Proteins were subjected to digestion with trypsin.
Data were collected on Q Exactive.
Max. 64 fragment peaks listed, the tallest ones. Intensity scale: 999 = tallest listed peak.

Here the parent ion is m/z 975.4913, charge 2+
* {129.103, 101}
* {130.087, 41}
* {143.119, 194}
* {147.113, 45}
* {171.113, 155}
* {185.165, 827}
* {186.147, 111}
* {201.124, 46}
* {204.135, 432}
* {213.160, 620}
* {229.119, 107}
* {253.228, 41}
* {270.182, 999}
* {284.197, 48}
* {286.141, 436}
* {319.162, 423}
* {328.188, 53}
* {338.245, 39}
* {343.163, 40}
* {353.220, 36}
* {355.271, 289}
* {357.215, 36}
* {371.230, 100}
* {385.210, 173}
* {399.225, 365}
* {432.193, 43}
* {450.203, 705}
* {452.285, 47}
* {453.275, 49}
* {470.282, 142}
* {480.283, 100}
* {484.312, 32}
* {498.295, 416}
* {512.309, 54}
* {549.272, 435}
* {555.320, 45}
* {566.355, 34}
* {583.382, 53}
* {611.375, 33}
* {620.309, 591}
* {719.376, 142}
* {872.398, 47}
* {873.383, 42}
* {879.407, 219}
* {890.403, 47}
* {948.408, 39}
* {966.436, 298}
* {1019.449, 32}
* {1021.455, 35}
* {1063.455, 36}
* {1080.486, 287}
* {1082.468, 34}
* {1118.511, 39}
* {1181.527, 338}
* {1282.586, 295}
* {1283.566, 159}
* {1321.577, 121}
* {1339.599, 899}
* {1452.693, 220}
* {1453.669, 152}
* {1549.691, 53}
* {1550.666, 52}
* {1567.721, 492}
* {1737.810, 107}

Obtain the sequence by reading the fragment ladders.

The uncharged mass of the precursor at m/z 975.4913 (2+) is 1948.968 Da.

Reading the y ions from the C-terminus, with water plus a proton (19.018) as the start:
y1 147.113: +128.095 = K
y2 204.135: +57.022 = G
y3 319.162: +115.027 = D
y4 450.203: +131.041 = M
y5 549.272: +99.069 = V
y6 620.309: +71.037 = A
y7 719.376: +99.067 = V
y8 879.407: +160.031 = C(+57.02)
y9 966.436: +87.029 = S
y10 1080.486: +114.050 = N
y11 1181.527: +101.041 = T
y12 1282.586: +101.059 = T
y13 1339.599: +57.013 = G
y14 1452.693: +113.094 = L/I
y15 1567.721: +115.028 = D
y17 1737.810: +170.089 = possibly A + V, or G + L/I
The gap from the last y ion to the whole peptide (MH+) is 212.17, which corresponds to possibly L/I + V

b ladder, read from the N-terminal end, beginning with a proton (1.007):
b2 213.160: +212.153 = possibly L/I + V
b3 270.182: +57.022 = G
b5 498.295: +228.113 = possibly D + L/I, or E + V, or M + P
b6 611.375: +113.080 = L/I

Joining the ladders at b 270.182 and y 1567.721: 113.08 = L/I

Putting the steps together: [gap 212.153]GLDLGTTNSC[+57.0215]VAVMDGK. This is not a full sequence. Leu and Ile weigh the same, so both are written L.

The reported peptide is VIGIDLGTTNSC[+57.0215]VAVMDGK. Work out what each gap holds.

212.153: VI, 212.152 by calculation
Peptide mass: 1948.960 Da (calculated).

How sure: 0.99
Fragment matches: y1+ = 147.113, y2+ = 204.135, y3+ = 319.162, y4+ = 450.203, y5+ = 549.272, y6+ = 620.309, y7+ = 719.376, y8+ = 879.407, y9+ = 966.436, y10+ = 1080.486, y11+ = 1181.527, y12+ = 1282.586, y13+ = 1339.599, y14+ = 1452.693, y15+ = 1567.721, y17+ = 1737.810, b2+ = 213.160, b3+ = 270.182, b5+ = 498.295, b6+ = 611.375, y1-H2O+ = 129.103, y1-NH3+ = 130.087, y4-H2O+ = 432.193, y10-NH3+ = 1063.455, y13-H2O+ = 1321.577, y15-H2O+ = 1549.691, y15-NH3+ = 1550.666, b5-H2O+ = 480.283, a2+ = 185.165, a6+ = 583.382, int IG-CO = 143.119, int IG = 171.113, int ID-CO = 201.124, int ID = 229.119, int IGI = 284.197, int GID = 286.141, int IGID = 399.225